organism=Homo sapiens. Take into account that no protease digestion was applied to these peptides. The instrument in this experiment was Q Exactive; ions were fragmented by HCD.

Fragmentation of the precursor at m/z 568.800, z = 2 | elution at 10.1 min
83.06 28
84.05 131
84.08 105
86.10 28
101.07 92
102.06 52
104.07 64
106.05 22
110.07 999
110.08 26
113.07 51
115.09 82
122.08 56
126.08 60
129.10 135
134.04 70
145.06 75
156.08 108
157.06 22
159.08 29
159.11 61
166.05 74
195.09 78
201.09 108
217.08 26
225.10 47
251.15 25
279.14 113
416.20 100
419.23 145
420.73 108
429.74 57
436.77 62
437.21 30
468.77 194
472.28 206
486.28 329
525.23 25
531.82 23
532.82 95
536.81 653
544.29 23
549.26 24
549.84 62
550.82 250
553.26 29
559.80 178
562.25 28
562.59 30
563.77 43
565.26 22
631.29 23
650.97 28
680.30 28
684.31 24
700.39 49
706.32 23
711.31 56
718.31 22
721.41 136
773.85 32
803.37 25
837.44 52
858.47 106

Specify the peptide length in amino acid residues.
The peptide has 9 residues.

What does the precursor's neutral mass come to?
The m/z less the proton mass (1.00728), all multiplied by 2, is 1135.585 Da.

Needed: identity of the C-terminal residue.
Methionine, written M.

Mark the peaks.
* 84.05 = immonium E-18
* 84.08 = immonium K-17
* 86.10 = immonium L/I
* 102.06 = immonium E
* 110.07 = immonium H
* 166.05 = y1
* 201.09 = b2
* 251.15 = internal HI
* 279.14 = y2
* 416.20 = y3
* 419.23 = y6(2+)
* 420.73 = b7-18(2+)
* 429.74 = b7(2+)
* 436.77 = y7-64(2+)
* 437.21 = b4
* 468.77 = y7(2+)
* 486.28 = b8(2+)
* 536.81 = prec-64(2+)
* 544.29 = y4
* 559.80 = prec-18(2+)
* 700.39 = y5
* 721.41 = b6
* 837.44 = y6
* 858.47 = b7

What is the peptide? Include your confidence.
  AEVHRKHIM(+15.99) | good